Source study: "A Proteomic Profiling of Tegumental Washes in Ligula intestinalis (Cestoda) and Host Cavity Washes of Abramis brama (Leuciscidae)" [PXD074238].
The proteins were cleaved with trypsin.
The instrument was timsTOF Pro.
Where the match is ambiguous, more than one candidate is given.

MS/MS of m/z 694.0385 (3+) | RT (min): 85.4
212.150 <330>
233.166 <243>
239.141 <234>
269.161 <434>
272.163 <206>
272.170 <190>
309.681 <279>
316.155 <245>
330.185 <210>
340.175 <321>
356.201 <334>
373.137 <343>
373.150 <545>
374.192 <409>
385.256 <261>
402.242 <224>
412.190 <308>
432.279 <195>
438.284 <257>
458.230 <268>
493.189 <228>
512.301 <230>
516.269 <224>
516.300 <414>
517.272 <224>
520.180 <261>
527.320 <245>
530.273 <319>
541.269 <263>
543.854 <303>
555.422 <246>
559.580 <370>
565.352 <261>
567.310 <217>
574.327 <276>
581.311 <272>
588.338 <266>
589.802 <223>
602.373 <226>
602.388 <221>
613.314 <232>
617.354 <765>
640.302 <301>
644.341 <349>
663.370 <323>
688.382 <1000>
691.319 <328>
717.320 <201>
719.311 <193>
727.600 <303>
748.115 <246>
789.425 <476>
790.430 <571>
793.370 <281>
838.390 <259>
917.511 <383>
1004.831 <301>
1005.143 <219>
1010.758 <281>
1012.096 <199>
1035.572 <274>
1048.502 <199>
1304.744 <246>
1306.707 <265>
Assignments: 272.163 = int. VTA; 272.170 = y2; 316.155 = b3; 385.256 = y3; 516.269 = b5; 516.300 = y4; 617.354 = y5; 644.341 = y12-NH3²⁺; 688.382 = y6; 789.425 = y7; 1035.572 = y9
Assignment: TDVLSLFPATFVTATMIPR
Confidence in the match: 99%
Theoretical neutral mass: 2079.1074 Da
Mass error: -6.6 ppm
Intensity explained: 23%
Backbone bonds with an ion: 9 of 18
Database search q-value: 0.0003
Neutral mass: 2079.094 Da